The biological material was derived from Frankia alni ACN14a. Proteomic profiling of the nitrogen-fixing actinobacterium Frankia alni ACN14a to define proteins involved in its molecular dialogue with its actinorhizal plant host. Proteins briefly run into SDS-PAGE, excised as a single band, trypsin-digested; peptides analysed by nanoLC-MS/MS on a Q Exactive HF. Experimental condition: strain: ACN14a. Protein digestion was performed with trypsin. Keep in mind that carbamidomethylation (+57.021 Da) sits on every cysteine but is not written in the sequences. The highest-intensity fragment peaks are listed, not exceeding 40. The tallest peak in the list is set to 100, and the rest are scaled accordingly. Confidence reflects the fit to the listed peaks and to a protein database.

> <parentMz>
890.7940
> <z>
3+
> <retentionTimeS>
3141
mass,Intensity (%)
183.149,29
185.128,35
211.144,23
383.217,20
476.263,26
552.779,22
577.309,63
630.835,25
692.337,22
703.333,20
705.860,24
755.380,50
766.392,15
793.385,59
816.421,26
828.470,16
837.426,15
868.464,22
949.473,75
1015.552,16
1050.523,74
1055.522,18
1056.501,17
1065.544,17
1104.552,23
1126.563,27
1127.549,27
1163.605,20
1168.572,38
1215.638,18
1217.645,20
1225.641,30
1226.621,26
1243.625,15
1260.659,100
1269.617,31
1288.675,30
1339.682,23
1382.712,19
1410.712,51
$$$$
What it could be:
#1 RIPYQVAM[+15.9949]ELALTGDQLSAVDAHR (probable, 90%)
Error: +0.2 ppm
Bonds covered: 9 of 23
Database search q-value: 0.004
Protein match: Enoyl-CoA hydratase (FRAAL3799, Q0RJ70)
Position in protein: 146-169
Organism: Frankia alni
Measured neutral mass: 2669.360 Da
Order not fixed by the main ion series: R1-A7, M8-E9, G14-Q16, S18-D21, A22-R24
Fragment assignments: 383.217 y3, 755.380 y7, 868.464 y8, 1168.572 y11, 1269.617 y12, 1382.712 y13, 828.470 b7, 1104.552 b9, 552.779 b9(2+), 1217.645 b10, 1288.675 b11
Probably co-isolated: IAVTSQNHGFAVNAPLTGVTDTPFGR/3 at m/z 890.79, with 185.128 b2, 476.263 y4, 577.309 y5, 692.337 y6, 793.385 y7, 949.473 y9, 1050.523 y10, 1055.522 b10, 1126.563 b11, 1163.605 y11, 1225.641 b12, 1260.659 y12, 1339.682 b13, 1410.712 b14